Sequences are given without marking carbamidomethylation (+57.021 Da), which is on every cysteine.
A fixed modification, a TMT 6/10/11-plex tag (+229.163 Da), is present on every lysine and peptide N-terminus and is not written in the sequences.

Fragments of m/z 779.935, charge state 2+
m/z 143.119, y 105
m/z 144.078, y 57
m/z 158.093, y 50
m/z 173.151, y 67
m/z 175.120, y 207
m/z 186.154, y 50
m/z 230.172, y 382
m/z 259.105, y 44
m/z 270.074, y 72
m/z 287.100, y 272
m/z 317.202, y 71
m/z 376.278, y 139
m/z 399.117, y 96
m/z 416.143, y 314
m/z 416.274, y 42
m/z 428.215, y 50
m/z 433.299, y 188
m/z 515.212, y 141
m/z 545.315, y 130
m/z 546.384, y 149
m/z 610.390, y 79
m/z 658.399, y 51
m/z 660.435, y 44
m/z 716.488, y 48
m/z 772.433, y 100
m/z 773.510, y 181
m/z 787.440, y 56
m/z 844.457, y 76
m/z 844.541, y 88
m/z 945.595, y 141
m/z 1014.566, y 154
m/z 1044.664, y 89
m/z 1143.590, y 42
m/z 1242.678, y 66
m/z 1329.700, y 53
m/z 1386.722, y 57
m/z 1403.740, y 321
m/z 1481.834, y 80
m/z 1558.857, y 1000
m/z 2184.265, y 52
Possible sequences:
* SVEIEGLGVEAAR [firm]
Modifications: only the fixed ones; Molecular formula: C64[13C]4H116N17[15N]O23; Calculated mass: 1557.8565 Da; Intensity explained: 45%; Backbone bonds with an ion: 9 of 12; Protein match: Conserved hypothetical membrane protein (H16_B2071, Q0JZH1); Location: 333-345; Precursor neutral mass: 1557.855 Da
Labelled peaks:
y1-NH3	158.09
y1	175.12
whole tag	230.17
b1	317.20
b2	416.27
b3	545.32
b4	658.40
y8	772.43
b5	787.44
b6	844.46
b8	1014.57
y11	1143.59
b10	1242.68
prec	1558.86

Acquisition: Organism: Cupriavidus necator H16. Sample details: strain: H16; material: cells. Proteolytic enzyme: trypsin. Which instrument? Q Exactive. Peaks come from MaxQuant's processed lists, in which most multiply charged fragments are given as 1+.